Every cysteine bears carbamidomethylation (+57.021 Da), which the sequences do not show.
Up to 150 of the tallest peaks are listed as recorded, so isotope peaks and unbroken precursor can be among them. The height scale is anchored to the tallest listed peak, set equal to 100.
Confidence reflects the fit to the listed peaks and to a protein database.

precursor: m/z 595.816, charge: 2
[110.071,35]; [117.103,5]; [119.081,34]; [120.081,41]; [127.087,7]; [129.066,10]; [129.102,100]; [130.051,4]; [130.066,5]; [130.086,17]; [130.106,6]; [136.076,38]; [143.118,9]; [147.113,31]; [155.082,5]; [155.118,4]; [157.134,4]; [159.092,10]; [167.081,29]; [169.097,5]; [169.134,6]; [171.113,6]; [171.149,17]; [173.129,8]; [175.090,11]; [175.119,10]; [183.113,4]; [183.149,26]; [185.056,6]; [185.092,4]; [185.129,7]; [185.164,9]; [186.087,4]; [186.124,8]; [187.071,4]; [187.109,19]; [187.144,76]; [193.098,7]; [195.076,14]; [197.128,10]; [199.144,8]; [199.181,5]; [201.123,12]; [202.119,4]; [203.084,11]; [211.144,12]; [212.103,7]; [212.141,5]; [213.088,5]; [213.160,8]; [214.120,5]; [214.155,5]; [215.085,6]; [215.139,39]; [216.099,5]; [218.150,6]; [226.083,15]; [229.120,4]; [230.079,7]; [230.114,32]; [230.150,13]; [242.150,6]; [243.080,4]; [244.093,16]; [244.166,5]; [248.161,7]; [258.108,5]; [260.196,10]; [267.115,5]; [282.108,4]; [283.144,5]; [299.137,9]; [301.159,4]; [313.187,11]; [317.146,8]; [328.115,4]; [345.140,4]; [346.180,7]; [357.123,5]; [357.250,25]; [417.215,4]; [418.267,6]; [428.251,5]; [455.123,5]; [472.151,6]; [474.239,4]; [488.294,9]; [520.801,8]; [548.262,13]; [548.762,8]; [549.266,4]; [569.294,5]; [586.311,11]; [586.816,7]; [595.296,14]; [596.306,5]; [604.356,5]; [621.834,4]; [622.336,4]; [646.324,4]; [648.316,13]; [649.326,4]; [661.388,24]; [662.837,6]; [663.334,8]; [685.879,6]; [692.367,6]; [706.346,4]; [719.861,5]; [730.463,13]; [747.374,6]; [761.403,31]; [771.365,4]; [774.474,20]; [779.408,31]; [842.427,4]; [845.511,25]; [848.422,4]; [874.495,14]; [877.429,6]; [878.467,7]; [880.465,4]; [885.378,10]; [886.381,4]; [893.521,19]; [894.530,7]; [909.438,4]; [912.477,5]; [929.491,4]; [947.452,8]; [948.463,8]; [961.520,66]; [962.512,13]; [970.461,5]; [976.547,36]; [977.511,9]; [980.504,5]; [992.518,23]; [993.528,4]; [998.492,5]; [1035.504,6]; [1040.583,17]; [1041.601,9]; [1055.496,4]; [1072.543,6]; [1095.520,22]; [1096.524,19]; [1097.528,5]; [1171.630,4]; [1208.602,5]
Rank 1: TQSILCMPIK - 99%
PTMs: only the fixed ones
Calculated mass: 1189.6199 Da
Explained intensity: 23%
Residues the ladder does not order: T1-Q2
Interpreted peaks:
* 147.113 = y1
* 260.196 = y2
* 357.250 = y3
* 488.294 = y4
* 648.316 = y5
* 761.403 = y6
* 874.495 = y7
* 961.520 = y8
* 230.114 = b2
* 317.146 = b3
* 129.102 = y1-H2O
* 130.086 = y1-NH3
* 1072.543 = y9-NH3
* 212.103 = b2-H2O
* 213.088 = b2-NH3
* 299.137 = b3-H2O
* 202.119 = a2
Further peaks fit a co-eluting peptide: GADIMYTGTLDCWRK, charge 3, m/z 596.28; its peaks: b2 129.066, b3 244.093, y4 649.326, y6 877.429, y8 1035.504

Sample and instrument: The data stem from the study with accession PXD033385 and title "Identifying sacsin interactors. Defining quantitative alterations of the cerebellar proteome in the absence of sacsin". The study covers Homo sapiens and Mus musculus. The sample: strain: C57BL/6; material: cerebellum; genotype: Sacs knockout; extract: whole tissue lysate (8 M urea); method: Orbitrap Exploris 480. enzyme=trypsin. The spectra were recorded with HCD fragmentation.